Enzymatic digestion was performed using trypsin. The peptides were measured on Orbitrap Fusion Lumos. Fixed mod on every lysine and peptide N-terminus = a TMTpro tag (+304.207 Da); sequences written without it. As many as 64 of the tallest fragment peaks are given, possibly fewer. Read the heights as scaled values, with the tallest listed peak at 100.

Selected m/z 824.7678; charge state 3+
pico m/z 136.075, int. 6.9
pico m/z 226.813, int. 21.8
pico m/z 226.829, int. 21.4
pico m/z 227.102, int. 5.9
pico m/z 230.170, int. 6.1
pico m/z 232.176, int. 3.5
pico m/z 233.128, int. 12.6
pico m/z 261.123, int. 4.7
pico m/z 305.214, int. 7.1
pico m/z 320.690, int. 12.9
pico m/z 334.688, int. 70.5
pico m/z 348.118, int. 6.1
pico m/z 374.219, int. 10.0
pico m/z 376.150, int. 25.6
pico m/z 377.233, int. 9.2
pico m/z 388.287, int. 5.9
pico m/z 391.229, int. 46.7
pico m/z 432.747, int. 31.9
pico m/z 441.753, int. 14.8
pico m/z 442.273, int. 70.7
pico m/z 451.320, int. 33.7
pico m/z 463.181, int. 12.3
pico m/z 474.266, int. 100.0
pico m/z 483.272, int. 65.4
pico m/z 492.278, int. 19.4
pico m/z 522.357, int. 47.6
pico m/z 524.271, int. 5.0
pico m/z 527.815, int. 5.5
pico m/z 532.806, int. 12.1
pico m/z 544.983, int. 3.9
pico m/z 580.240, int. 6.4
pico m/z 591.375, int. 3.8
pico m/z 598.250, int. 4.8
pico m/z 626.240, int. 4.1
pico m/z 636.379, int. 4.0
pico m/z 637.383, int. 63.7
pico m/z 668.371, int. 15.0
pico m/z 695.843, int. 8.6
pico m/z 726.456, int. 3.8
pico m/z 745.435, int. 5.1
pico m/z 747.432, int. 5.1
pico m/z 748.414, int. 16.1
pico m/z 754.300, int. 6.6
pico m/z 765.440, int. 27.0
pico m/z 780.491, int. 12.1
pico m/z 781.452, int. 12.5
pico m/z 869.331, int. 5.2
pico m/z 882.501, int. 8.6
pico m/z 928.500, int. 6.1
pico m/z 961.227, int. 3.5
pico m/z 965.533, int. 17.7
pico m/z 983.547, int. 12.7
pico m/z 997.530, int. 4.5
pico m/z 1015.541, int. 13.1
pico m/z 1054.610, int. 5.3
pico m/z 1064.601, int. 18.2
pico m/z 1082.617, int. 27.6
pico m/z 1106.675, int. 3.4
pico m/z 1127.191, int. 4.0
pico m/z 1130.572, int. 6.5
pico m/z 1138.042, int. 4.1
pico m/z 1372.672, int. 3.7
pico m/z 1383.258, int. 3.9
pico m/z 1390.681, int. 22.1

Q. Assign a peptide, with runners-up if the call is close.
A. {"HPEITTVPYDSYQN(deam)AK": "near certain, 99%"}

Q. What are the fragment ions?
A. 136.075 (imm Y); 227.102 (PE internal); 233.128 (PY-CO internal); 261.123 (PY internal); 305.214 (whole tag); 334.688 (b3 2+); 376.150 (PYD internal); 391.229 (b4 2+); 432.747 (b5-H2O 2+); 441.753 (b5 2+); 442.273 (b1); 451.320 (y1); 463.181 (PYDS internal); 483.272 (b6-H2O 2+); 492.278 (b6 2+); 522.357 (y2); 532.806 (b7-H2O 2+); 637.383 (y3); 668.371 (b3); 695.843 (y9 2+); 747.432 (y4-H2O); 748.414 (y4-NH3); 754.300 (PYDSYQ internal); 765.440 (y4); 781.452 (b4); 882.501 (b5); 928.500 (y5); 965.533 (b6-H2O); 983.547 (b6); 997.530 (y6-H2O); 1015.541 (y6); 1064.601 (b7-H2O); 1082.617 (b7); 1130.572 (y7); 1372.672 (y9-H2O); 1390.681 (y9)

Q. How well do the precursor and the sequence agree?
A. The theoretical m/z is 824.7683, which gives an error of -0.6 ppm.

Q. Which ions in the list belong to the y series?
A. y1, y2, y3, y4, y5, y6, y7 and y9.